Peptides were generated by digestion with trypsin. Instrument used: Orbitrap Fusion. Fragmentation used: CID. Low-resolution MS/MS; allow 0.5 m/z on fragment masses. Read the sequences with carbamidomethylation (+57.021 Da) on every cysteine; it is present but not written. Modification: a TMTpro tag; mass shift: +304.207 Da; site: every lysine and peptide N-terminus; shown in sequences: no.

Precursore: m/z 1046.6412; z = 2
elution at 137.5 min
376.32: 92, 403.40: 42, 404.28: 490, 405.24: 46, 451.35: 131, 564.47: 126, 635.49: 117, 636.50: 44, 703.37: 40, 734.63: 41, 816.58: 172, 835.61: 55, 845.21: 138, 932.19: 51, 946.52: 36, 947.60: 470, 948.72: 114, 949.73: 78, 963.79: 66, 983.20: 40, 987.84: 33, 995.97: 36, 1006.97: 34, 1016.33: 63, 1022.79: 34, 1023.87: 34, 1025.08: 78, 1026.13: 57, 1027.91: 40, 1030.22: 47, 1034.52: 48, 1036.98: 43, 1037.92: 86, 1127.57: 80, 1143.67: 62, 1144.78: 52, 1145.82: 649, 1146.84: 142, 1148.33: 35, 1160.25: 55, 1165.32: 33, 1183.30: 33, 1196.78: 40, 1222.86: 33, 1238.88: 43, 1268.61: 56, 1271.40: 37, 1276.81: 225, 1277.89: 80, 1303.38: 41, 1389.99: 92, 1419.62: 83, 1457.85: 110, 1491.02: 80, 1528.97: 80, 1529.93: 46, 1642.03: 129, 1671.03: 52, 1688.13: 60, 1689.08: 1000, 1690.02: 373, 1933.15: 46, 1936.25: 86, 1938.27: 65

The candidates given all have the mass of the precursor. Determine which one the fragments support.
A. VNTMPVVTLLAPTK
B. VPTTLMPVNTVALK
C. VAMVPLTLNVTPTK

Choice B (VPTTLMPVNTVALK).

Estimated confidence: 99%
Ion assignments: 451.35 y1 | 564.47 y2 | 635.49 y3 | 734.63 y4 | 835.61 y5 | 1145.82 y8 | 1276.81 y9 | 1389.99 y10 | 1491.02 y11 | 1689.08 y13 | 845.21 y13²⁺ | 404.28 b1 | 703.37 b4 | 816.58 b5 | 947.60 b6 | 1143.67 b8 | 1457.85 b11 | 1528.97 b12 | 1642.03 b13 | 1671.03 y13-H2O | 376.32 a1 | 1037.92 p-H2O²⁺ | 405.24 b1 M+1 | 636.50 y3 M+1 | 948.72 b6 M+1 | 1144.78 b8 M+1 | 1146.84 y8 M+1 | 1277.89 y9 M+1 | 1529.93 b12 M+1 | 1690.02 y13 M+1